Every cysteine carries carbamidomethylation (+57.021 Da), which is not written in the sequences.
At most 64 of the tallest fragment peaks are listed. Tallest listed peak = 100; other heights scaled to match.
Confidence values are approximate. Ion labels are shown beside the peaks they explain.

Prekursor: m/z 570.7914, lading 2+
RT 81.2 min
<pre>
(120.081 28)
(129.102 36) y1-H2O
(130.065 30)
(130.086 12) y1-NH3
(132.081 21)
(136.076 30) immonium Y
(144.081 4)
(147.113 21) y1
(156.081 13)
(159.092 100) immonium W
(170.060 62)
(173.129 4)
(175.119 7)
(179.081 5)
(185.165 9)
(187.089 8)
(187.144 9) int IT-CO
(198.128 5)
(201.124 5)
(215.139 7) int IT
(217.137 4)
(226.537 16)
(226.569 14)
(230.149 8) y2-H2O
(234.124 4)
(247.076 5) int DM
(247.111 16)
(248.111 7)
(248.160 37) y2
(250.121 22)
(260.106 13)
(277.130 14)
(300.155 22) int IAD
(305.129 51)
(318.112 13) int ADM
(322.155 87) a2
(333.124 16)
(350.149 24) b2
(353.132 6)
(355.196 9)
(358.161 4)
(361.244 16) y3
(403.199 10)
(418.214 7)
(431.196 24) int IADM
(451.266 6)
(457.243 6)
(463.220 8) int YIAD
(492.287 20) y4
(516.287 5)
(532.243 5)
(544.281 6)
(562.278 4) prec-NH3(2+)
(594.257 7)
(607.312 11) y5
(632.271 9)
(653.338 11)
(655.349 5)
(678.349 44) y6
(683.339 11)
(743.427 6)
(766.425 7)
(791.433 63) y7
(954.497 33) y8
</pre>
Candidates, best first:
- WYIADMITK | 99%
Modifications: none; Mass error: -0.2 ppm; Matched intensity: 56%; Cleavages seen: 8 of 8; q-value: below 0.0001; Source protein: Acyl-CoA dehydrogenase (Ferpe_1160, H9UCL6); Location: 283-291; Residues the ladder does not order: none

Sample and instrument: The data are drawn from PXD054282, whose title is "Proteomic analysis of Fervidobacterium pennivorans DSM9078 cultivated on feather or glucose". The biological source of the sample is Fervidobacterium pennivorans DSM 9078. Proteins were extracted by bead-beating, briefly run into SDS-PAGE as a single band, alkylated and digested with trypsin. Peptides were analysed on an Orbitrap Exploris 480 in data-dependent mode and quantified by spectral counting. Conditions of this sample: strain: DSM 9078; genome: CP003260. Proteins were proteolysed with trypsin. MS/MS acquired on Orbitrap Exploris 480.